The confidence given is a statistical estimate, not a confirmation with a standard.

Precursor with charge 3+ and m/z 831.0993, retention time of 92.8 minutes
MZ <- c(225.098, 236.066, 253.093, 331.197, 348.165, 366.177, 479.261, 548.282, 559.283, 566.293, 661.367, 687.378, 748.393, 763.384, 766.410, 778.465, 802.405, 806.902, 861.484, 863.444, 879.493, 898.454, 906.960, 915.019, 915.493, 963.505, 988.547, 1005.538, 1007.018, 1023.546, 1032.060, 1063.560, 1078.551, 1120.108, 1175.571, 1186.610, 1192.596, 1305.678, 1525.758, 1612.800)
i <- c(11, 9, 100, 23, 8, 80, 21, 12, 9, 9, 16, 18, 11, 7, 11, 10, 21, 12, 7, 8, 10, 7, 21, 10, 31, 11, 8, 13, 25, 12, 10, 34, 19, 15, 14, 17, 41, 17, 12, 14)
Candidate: DHLLSISLSGYINYLDKNNPSK (99%)
Modifications: none; Chemical formula: C111H175N29O36; Error: +0.2 ppm; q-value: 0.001; Organism: Mus musculus; Neutral mass: 2490.276 Da; Order taken from the database: D1-H2, P20-K22
Assigned peaks: 331.197: y3, 559.283: y5, 687.378: y6, 802.405: y7, 915.493: y8, 1078.551: y9, 1192.596: y10, 1305.678: y11, 1525.758: y13, 763.384: y13++, 1612.800: y14, 806.902: y14++, 863.444: y15++, 906.960: y16++, 963.505: y17++, 1007.018: y18++, 1063.560: y19++, 1120.108: y20++, 253.093: b2, 366.177: b3, 479.261: b4, 566.293: b5, 766.410: b7, 879.493: b8, 1023.546: b10, 1186.610: b11, 898.454: y8-NH3, 1175.571: y10-NH3, 348.165: b3-H2O, 548.282: b5-H2O, 661.367: b6-H2O, 748.393: b7-H2O, 861.484: b8-H2O, 1005.538: b10-H2O, 225.098: a2

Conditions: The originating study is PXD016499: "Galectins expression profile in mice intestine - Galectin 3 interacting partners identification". Organism of origin: Mus musculus. Experimental condition: strain: C57BL/6; material: jejunum enterocytes. Peptides were produced with trypsin as the protease. The experiment used HCD for fragmentation.